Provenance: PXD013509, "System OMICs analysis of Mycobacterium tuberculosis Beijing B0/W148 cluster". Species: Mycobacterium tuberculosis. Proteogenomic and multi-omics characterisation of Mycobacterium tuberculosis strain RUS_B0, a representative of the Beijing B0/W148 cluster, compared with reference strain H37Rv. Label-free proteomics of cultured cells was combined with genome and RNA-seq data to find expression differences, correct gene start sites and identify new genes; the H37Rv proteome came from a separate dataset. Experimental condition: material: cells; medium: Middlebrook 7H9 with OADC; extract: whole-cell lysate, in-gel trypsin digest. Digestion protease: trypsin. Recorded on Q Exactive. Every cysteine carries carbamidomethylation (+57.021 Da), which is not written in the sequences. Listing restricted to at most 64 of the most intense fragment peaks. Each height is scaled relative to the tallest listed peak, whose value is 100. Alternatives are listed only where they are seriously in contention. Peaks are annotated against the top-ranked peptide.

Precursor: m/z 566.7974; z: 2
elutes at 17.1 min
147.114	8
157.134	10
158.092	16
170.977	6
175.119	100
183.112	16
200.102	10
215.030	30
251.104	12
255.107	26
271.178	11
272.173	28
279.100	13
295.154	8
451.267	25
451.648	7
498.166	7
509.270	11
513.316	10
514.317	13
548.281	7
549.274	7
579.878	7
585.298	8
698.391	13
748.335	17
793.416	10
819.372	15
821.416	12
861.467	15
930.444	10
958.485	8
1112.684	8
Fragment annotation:
175.119	y_1
698.391	y_6
861.467	y_7
548.281	b_4
821.416	b_7
958.485	b_8
158.092	y_1-NH3
295.154	y_2-NH3
255.107	b_2-NH3
793.416	a_7
Interpretation: DRYLSSVHR (prob. 99%)
Modified residues: none
Elemental formula: C48H77N17O15
Calculated monoisotopic mass: 1131.5785 Da
Precursor error: +1.5 ppm
Cleavages seen: 5 of 8
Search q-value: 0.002